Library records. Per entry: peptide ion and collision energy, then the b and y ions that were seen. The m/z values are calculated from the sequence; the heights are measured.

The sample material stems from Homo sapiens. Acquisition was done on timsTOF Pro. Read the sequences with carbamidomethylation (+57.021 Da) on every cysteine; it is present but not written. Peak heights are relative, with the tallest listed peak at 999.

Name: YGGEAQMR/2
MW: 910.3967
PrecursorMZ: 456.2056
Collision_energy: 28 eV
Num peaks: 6
278.114 294 b3
434.218 493 y3
505.255 216 y4
634.298 395 y5
691.319 476 y6
748.341 999 y7

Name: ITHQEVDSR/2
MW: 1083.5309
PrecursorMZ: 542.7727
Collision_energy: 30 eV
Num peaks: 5
352.198 764 b3
480.257 999 b4
605.289 673 y5
733.348 581 y6
870.406 550 y7

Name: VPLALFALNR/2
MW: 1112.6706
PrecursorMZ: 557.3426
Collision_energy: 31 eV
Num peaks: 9
289.162 785 y2
310.213 531 b3
381.250 999 b4
473.283 840 y4
494.334 840 b5
620.352 827 y5
733.436 558 y6
804.473 538 y7
917.557 510 y8

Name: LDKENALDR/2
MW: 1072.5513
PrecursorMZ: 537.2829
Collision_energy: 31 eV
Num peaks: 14
229.118 38 b2
290.146 111 y2
357.213 34 b3
403.230 193 y3
474.267 283 y4
486.256 147 b4
588.310 999 y5
600.299 59 b5
671.336 84 b6
717.353 991 y6
784.420 13 b7
845.448 374 y7
899.447 31 b8
960.474 315 y8

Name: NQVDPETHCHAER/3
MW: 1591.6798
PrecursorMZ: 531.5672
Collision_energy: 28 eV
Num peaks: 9
375.199 565 y3
405.177 999 y6^2
512.258 737 y4
520.222 90 y8^2
568.749 941 y9^2
626.262 737 y10^2
672.288 958 y5
809.347 483 y6
910.395 876 y7

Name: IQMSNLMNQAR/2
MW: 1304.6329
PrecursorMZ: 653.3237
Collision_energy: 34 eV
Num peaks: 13
242.150 514 b2
373.190 296 b3
374.215 550 y3
460.222 455 b4
488.258 461 y4
619.298 893 y5
687.349 307 b6
732.382 751 y6
818.390 893 b7
846.425 402 y7
933.457 999 y8
1064.498 360 y9
1192.556 313 y10

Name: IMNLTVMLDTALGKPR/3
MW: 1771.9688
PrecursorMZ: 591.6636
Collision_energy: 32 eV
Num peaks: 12
457.288 739 y4
485.788 579 y9^2
551.308 680 y10^2
570.372 621 y5
641.409 999 y6
651.366 915 y12^2
672.375 823 b6
742.457 420 y7
857.484 588 y8
970.568 630 y9
1101.609 890 y10
1301.725 688 y12

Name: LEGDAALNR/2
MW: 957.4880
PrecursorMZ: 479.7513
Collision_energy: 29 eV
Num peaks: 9
243.134 540 b2
289.162 675 y2
402.246 380 y3
415.182 324 b4
473.283 365 y4
544.320 406 y5
659.347 257 y6
716.369 999 y7
845.411 593 y8

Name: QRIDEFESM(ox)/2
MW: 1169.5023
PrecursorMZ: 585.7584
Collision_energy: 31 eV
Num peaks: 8
382.128 622 y3
513.278 893 b4
529.196 635 y4
642.321 609 b5
789.389 999 b6
886.350 251 y7
918.432 926 b7
1005.464 503 b8

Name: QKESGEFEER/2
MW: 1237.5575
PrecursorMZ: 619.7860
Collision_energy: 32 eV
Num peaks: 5
580.273 999 y4
766.337 575 y6
853.369 500 y7
982.411 483 y8
1110.506 283 y9

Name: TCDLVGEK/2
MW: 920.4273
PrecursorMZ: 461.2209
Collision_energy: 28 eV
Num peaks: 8
276.155 240 y2
333.177 245 y3
377.113 214 b3
432.245 350 y4
490.197 219 b4
545.329 285 y5
660.356 999 y6
820.387 150 y7